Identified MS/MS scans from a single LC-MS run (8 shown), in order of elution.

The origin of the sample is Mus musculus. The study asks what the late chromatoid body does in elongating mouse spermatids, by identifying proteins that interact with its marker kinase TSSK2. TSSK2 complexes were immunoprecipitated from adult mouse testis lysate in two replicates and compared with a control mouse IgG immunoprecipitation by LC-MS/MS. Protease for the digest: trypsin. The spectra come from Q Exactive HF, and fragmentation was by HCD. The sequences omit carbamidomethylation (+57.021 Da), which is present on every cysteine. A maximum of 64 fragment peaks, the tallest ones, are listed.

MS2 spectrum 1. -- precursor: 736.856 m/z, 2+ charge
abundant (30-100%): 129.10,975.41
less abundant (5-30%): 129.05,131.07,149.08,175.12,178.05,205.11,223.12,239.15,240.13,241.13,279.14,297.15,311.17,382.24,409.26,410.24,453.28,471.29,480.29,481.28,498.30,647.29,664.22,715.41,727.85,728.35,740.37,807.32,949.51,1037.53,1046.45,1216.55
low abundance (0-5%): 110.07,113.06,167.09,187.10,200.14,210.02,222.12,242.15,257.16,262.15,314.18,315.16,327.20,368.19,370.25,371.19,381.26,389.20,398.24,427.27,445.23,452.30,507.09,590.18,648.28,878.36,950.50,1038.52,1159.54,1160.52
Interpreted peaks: 175.12 is y(1) | 239.15 is b(2)-H2O | 240.13 is b(2)-NH3 | 242.15 is int(GLA) | 257.16 is b(2) | 297.15 is b(3)-NH3 | 314.18 is b(3) | 370.25 is int(KGLA) | 409.26 is b(4)-H2O | 410.24 is b(4)-NH3 | 427.27 is b(4) | 480.29 is b(5)-H2O | 481.28 is b(5)-NH3 | 498.30 is b(5) | 647.29 is y(5) | 727.85 is precursor-H2O²⁺ | 728.35 is precursor-NH3²⁺ | 807.32 is y(6) | 878.36 is y(7) | 975.41 is y(8) | 1046.45 is y(9) | 1159.54 is y(10) | 1216.55 is y(11)
Match: QKGLAPACPSCQR
Match confidence: very strong, 99%
Share of listed intensity explained: 54%

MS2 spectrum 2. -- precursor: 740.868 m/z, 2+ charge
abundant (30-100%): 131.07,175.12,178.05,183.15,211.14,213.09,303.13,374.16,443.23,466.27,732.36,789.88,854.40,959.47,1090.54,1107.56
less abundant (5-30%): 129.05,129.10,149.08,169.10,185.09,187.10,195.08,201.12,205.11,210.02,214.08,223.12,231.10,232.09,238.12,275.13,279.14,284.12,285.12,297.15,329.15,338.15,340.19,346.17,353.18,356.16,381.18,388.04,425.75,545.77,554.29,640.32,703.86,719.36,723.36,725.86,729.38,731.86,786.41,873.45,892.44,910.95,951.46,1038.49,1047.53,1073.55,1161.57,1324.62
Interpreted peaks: 175.12 is y(1) | 214.08 is b(3)-H2O | 232.09 is b(3) | 275.13 is a(4) | 285.12 is b(4)-H2O | 297.15 is int(GAAP) | 303.13 is b(4) | 346.17 is a(5) | 356.16 is b(5)-H2O | 374.16 is b(5) | 443.23 is y(4) | 545.77 is y(9)-NH3²⁺ | 554.29 is y(9)²⁺ | 729.38 is y(6)-NH3 | 731.86 is precursor-H2O²⁺ | 732.36 is precursor-NH3²⁺ | 892.44 is y(7)-NH3 | 1038.49 is b(10) | 1090.54 is y(9)-NH3 | 1107.56 is y(9) | 1161.57 is y(10)-NH3
Match: SSGAAPTYFRPNGR
Match confidence: strong, 90%
Share of listed intensity explained: 40%

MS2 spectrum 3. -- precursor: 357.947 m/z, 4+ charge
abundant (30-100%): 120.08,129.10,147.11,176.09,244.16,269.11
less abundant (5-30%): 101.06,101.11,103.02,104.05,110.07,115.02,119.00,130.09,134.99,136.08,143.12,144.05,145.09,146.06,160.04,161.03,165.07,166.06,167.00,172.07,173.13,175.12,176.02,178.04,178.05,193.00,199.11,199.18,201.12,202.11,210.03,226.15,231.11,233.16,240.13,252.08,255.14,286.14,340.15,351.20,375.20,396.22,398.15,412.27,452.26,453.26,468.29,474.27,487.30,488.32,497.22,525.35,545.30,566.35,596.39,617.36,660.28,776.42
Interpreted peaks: 101.11 is immonium K | 104.05 is immonium M | 110.07 is immonium H | 129.10 is y(1)-H2O | 130.09 is y(1)-NH3 | 136.08 is immonium Y | 147.11 is y(1) | 226.15 is y(2)-H2O | 244.16 is y(2) | 269.11 is b(2) | 398.15 is b(3) | 497.22 is b(4) | 660.28 is b(5)
Match: MHEVYKGNIIPK
Match confidence: very strong, 99%
Share of listed intensity explained: 37%

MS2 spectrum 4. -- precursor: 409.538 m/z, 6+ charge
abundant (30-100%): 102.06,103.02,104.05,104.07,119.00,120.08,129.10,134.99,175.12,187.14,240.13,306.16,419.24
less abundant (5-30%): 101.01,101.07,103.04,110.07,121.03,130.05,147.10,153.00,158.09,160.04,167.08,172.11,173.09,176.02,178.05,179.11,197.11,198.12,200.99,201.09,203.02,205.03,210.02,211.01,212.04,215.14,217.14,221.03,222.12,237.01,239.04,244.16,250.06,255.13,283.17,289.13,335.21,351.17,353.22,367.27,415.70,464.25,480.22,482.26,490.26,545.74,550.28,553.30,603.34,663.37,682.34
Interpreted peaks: 101.07 is immonium Q | 102.06 is a(1) | 104.05 is immonium M | 110.07 is immonium H | 158.09 is y(1)-NH3 | 175.12 is y(1) | 240.13 is b(2)-H2O | 289.13 is y(2)-NH3 | 306.16 is y(2) | 353.22 is b(3)-H2O | 419.24 is y(3) | 482.26 is b(4)-H2O | 550.28 is y(4) | 553.30 is b(5)-H2O | 663.37 is y(5) | 682.34 is b(6)-H2O
Match: EKLEAEMEAARHEHQLMLMR
Match confidence: strong, 90%
Share of listed intensity explained: 40%

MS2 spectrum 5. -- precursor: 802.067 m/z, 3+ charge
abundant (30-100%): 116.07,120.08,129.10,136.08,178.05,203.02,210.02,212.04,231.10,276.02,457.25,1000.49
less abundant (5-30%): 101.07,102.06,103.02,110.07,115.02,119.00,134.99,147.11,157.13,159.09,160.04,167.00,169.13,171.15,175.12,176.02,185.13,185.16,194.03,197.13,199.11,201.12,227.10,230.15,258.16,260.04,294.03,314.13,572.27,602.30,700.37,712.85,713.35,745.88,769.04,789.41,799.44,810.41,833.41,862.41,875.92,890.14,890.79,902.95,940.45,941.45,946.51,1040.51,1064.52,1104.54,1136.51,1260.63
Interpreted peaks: 101.07 is immonium Q | 102.06 is immonium E | 120.08 is immonium F | 169.13 is a(2) | 175.12 is y(1) | 197.13 is b(2) | 314.13 is int(PES) | 457.25 is y(4) | 572.27 is y(5) | 700.37 is y(6) | 745.88 is y(14)²⁺ | 769.04 is y(21)³⁺ | 799.44 is y(7) | 810.41 is y(15)²⁺ | 875.92 is y(16)²⁺ | 946.51 is y(8) | 1104.54 is y(20)²⁺
Match: VPESLQMEGASESLFVKDPQGR
Match confidence: strong, 90%
Share of listed intensity explained: 26%

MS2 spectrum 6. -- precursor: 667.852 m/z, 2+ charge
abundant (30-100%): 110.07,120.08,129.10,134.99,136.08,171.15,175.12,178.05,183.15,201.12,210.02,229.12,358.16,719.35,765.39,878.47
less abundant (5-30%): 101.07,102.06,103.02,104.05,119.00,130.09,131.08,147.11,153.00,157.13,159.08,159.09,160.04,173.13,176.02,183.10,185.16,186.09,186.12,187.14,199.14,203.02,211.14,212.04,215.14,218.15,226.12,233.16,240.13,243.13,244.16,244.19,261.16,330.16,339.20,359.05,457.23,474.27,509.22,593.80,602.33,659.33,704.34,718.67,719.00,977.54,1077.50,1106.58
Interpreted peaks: 101.07 is immonium Q | 102.06 is immonium E | 136.08 is immonium Y | 175.12 is y(1) | 201.12 is a(2) | 229.12 is b(2) | 330.16 is a(3) | 358.16 is b(3) | 457.23 is b(4) | 474.27 is y(4) | 602.33 is y(5) | 659.33 is precursor-NH3²⁺ | 765.39 is y(6) | 878.47 is y(7) | 977.54 is y(8) | 1106.58 is y(9)
Match: DIEVLYQGIER
Match confidence: very strong, 99%
Share of listed intensity explained: 32%

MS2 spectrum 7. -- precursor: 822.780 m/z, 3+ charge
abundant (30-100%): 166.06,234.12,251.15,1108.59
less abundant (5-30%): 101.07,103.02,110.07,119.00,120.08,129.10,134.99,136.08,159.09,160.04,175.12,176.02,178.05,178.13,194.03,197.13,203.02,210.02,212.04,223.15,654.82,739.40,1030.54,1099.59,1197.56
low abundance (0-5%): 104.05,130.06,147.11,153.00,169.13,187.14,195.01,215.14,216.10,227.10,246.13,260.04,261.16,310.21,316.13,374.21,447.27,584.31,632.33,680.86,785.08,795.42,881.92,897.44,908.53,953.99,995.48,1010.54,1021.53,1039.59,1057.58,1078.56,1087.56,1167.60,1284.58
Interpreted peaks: 110.07 is immonium H | 136.08 is immonium Y | 169.13 is int(PV-CO) | 175.12 is y(1) | 197.13 is int(PV) | 223.15 is a(2) | 251.15 is b(2) | 310.21 is int(PVI) | 374.21 is y(4) | 447.27 is b(4) | 654.82 is y(11)²⁺ | 739.40 is y(20)³⁺ | 785.08 is y(21)³⁺ | 897.44 is y(16)²⁺ | 953.99 is y(17)²⁺ | 1010.54 is y(18)²⁺ | 1099.59 is y(20)-H2O²⁺ | 1108.59 is y(20)²⁺
Match: LHPVILASIVDSYERRNEGAAR
Match confidence: strong, 90%
Share of listed intensity explained: 47%

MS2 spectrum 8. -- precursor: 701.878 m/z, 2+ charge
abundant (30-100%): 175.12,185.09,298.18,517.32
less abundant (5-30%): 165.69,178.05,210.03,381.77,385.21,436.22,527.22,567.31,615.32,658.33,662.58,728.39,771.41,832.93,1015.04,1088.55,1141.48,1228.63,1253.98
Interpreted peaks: 175.12 is y(1) | 185.09 is b(2) | 298.18 is b(3) | 385.21 is b(4) | 517.32 is y(4) | 527.22 is b(5)-H2O | 615.32 is y(5)-NH3 | 771.41 is b(7) | 1088.55 is y(9)-NH3 | 1228.63 is b(11)
Match: (+42.01)-AALSCLLDSVRR
Match confidence: very strong, 99%
Share of listed intensity explained: 68%